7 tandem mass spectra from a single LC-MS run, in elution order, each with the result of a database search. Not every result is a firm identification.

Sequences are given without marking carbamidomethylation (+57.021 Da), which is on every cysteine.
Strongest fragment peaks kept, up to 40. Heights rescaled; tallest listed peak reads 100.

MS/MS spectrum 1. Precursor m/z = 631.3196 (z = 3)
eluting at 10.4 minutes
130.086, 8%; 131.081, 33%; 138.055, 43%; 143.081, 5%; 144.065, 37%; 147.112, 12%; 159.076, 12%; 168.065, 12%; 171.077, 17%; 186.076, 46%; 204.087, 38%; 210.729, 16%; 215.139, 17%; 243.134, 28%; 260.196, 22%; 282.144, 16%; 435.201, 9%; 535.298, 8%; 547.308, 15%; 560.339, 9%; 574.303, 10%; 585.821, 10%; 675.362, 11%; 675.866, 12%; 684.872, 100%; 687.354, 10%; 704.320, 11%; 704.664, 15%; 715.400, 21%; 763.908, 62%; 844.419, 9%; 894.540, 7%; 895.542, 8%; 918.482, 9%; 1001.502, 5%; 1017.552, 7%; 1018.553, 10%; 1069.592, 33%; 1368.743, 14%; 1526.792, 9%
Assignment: SAPTTPKEPAPTTTK with O-linked sugar of composition HexNAc1Hex1 (+365.132 Da); the site is not settled
Reliability: 90%
Fragment matches:
y13^2: 684.872
Y0^2: 763.908
ox HexNAc-H2O: 186.076
ox HexNAc fragment: 138.055
ox HexNAc: 204.087
ox HexNAc fragment: 144.065
a2: 131.081
y10: 1069.592
y7: 715.400
y5: 547.308
y13: 1368.743
b2: 159.076
ox HexNAc-2H2O: 168.065
y1: 147.112
y13-18^2: 675.866
y11^2: 585.821
Y0: 1526.792
y1-17: 130.086
y10^2: 535.298

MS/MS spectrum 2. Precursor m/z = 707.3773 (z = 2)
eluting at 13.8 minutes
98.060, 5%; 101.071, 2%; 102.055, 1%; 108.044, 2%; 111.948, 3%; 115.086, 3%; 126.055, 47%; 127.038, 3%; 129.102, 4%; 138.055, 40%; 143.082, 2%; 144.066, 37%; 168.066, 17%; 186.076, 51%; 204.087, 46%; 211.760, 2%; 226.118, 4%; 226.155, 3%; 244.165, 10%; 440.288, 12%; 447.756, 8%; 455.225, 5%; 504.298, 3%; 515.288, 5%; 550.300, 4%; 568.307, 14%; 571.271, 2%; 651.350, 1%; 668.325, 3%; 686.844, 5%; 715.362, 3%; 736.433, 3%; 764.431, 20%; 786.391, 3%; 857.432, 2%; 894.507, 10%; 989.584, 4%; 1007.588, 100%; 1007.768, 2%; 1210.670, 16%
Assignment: unassigned

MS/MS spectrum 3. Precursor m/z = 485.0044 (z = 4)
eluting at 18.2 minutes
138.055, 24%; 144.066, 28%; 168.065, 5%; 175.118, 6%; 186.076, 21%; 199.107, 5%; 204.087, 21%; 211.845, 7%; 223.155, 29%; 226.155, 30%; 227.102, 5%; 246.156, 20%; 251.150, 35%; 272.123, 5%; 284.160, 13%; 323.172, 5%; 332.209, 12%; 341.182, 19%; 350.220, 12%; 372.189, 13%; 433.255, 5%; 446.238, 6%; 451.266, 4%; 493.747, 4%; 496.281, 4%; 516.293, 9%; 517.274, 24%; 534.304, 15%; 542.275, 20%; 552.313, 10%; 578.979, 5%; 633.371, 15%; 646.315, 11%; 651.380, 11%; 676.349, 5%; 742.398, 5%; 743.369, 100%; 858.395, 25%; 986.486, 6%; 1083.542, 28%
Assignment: not identified

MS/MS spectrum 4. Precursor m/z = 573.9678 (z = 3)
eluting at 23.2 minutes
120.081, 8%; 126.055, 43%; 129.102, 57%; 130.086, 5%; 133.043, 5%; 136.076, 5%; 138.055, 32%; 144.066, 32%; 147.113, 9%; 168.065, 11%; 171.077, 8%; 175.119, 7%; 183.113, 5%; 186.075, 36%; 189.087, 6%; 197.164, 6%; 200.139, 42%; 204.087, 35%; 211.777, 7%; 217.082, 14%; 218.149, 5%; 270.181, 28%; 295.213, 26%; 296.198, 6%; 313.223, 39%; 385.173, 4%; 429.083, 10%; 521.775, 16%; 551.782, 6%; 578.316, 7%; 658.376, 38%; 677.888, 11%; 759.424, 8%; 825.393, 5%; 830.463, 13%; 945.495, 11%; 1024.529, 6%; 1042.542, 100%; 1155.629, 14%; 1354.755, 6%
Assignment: AKLPDATPTELAK plus O-linked sugar of composition HexNAc1Hex1 (+365.132 Da), site not determined
Reliability: 90%
Fragment matches:
y10: 1042.542
y1-18: 129.102
b2: 200.139
b3: 313.223
y6: 658.376
ox HexNAc-H2O: 186.075
ox HexNAc: 204.087
ox HexNAc fragment: 144.066
ox HexNAc fragment: 138.055
b3-18: 295.213
y10^2: 521.775
y11: 1155.629
y8: 830.463
y9: 945.495
ox HexNAc-2H2O: 168.065
Y0^2: 677.888
y1: 147.113
y7: 759.424
y11^2: 578.316
b3-17: 296.198
Y0: 1354.755
b10: 1024.529
b2-17: 183.113
y1-17: 130.086
y2: 218.149
PDAT internal: 385.173

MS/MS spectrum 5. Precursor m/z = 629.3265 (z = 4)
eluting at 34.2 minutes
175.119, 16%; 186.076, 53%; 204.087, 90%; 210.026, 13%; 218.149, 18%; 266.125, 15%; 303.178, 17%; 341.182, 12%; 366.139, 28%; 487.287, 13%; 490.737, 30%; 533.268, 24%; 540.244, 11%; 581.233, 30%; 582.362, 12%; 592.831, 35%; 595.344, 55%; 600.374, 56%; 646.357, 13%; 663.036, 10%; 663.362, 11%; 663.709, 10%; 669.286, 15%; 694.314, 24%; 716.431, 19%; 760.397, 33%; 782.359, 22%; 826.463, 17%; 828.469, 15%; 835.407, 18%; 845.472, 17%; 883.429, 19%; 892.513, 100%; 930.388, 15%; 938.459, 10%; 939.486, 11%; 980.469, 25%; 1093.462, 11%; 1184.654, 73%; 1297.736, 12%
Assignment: KSATVIPEIEGIKAEAK, carrying O-linked sugar of composition HexNAc2Hex2 (+730.264 Da) at an undetermined site
Reliability: 90%
Fragment matches:
Y0^2: 892.513
ox HexNAc: 204.087
y11: 1184.654
b6: 600.374
Y0^3: 595.344
ox HexNAc-H2O: 186.076
y11^2: 592.831
ox HexHexNAc: 366.139
y7: 716.431
y2: 218.149
b8: 826.463
y8: 845.472
y16^2: 828.469
b5: 487.287
y12: 1297.736
b6-18: 582.362
Y1^3: 663.036

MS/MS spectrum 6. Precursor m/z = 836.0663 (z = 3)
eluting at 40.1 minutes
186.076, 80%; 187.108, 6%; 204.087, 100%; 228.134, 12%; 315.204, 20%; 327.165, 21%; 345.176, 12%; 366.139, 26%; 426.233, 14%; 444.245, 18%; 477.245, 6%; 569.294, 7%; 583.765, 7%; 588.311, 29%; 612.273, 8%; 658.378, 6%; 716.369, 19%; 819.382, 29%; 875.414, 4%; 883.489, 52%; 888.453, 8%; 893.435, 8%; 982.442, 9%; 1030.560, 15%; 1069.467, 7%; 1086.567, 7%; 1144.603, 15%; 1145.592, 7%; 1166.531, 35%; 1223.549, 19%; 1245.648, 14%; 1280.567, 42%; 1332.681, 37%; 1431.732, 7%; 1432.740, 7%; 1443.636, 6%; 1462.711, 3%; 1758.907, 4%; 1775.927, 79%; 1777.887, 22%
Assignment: VSGTVSTNFPQTIEPAK + O-linked sugar of composition HexNAc2Hex2 (+730.264 Da) (site open)
Reliability: 90%
Fragment matches:
ox HexNAc: 204.087
ox HexNAc-H2O: 186.076
Y0: 1775.927
y8: 883.489
b13: 1332.681
ox HexHexNAc: 366.139
b4-18: 327.165
y3: 315.204
b5: 444.245
y10: 1144.603
y9: 1030.560
b5-18: 426.233
y11: 1245.648
b4: 345.176
b9: 893.435
Y0^2: 888.453
PQTIE internal: 569.294
y6: 658.378
b2: 187.108

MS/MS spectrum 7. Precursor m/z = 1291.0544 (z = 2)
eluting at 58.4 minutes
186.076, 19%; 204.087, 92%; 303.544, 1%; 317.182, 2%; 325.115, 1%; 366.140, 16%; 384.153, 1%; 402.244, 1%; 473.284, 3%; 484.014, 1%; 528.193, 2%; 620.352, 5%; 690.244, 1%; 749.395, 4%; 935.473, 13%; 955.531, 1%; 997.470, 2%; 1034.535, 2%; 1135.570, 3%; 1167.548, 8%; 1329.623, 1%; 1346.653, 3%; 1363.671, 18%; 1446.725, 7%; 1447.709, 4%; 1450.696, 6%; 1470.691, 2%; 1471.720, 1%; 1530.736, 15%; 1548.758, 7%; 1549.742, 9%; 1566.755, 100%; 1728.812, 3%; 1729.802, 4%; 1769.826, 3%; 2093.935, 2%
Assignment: N(HexNAc2Hex5)NTVWEFANIR isolated at M+1
Reliability: 90%
Elemental formula: C107H166N20O53
Share of listed intensity explained: 77%
Fragment matches:
Y1: 1566.755
ox HexNAc: 204.087
ox HexNAc-H2O: 186.076
Y0: 1363.671
ox HexHexNAc: 366.140
y7: 935.473
y5: 620.352
y6: 749.395
Y2: 1769.826
y4: 473.284
ox Hex2HexNAc: 528.193
y8: 1034.535
Y4: 2093.935
y3: 402.244

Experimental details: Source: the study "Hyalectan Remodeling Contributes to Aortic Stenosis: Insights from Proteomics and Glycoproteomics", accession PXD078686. Taxon: Homo sapiens. Experimental condition: material: aortic valve leaflet; extract: 4 M guanidine hydrochloride extract (core matrisome), deglycosylated. Protein digestion was performed with trypsin. Spectra from Q Exactive HF, fragmentation method HCD.